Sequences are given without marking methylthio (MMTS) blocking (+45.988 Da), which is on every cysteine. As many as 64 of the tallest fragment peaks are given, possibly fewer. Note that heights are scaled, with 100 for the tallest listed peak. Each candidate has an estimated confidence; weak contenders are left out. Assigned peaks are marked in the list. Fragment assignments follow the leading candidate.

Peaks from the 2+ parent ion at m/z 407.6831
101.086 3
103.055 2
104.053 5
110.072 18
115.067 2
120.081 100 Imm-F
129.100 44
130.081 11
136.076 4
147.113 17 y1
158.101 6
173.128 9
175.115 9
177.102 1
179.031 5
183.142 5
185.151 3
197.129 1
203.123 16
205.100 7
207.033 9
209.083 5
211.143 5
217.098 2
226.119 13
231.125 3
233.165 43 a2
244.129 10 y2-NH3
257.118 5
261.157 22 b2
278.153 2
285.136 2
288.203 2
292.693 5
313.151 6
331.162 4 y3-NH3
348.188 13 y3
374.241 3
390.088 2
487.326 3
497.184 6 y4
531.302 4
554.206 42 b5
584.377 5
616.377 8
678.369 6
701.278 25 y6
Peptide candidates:
- LFGCSNK, probability 0.99
Modifications: only the fixed ones
Calculated mass: 813.3513 Da
Intensity explained: 54%
Source protein: Scinderin (SCIN, Q5ZIV9)
Position in protein: 616-622
Protein's organism: Gallus gallus
Observed mass: 813.352 Da
Order taken from the database: none

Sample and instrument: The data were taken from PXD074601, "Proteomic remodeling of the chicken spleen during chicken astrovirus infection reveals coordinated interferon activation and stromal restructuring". The biological source of the sample is Gallus gallus. Sample details: strain: specific-pathogen-free White Leghorn; material: spleen; time: 4 days post-infection. Cleaved with trypsin. Instrument | Q Exactive.